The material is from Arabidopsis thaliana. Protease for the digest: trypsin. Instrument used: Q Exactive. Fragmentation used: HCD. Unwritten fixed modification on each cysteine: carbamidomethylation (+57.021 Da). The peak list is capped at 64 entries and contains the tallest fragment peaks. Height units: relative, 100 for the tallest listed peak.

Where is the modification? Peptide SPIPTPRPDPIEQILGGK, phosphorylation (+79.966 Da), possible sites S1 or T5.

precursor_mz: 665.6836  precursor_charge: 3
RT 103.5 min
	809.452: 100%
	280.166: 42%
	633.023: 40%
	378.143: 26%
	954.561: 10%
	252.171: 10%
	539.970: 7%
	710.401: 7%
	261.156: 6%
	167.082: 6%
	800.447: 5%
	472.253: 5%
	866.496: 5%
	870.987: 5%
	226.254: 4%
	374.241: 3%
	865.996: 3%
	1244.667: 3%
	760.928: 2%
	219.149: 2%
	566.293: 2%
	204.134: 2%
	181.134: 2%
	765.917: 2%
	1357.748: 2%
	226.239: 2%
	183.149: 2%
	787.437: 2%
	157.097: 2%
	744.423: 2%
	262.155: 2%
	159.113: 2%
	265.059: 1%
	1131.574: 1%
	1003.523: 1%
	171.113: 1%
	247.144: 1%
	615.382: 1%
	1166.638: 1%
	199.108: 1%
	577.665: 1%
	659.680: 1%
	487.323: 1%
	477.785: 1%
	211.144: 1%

Site = S1; peptide = S[+79.9663]PIPTPRPDPIEQILGGK. The site that agrees with b_3+ at 378.143, y_15++ at 809.452 and y_16++ at 865.996 is S1 and not T5.

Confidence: very high
Matched peaks:
* 167.082 = b_2-H3PO4+
* 171.113 = int LG
* 183.149 = int PI-CO
* 199.108 = int PT
* 204.134 = y_2+
* 211.144 = int PI
* 261.156 = y_3+
* 265.059 = b_2+
* 280.166 = b_3-H3PO4+
* 374.241 = y_4+
* 378.143 = b_3+
* 472.253 = b_9-H3PO4++
* 477.785 = y_9++
* 487.323 = y_5+
* 539.970 = y_15+++
* 577.665 = y_16+++
* 615.382 = y_6+
* 633.023 = parent-H3PO4+++
* 659.680 = parent-H2O+++
* 710.401 = y_13++
* 744.423 = y_7+
* 760.928 = y_14++
* 800.447 = y_15-H2O++
* 809.452 = y_15++
* 865.996 = y_16++
* 866.496 = y_16++ isotope
* 954.561 = y_9+
* 1166.638 = y_11+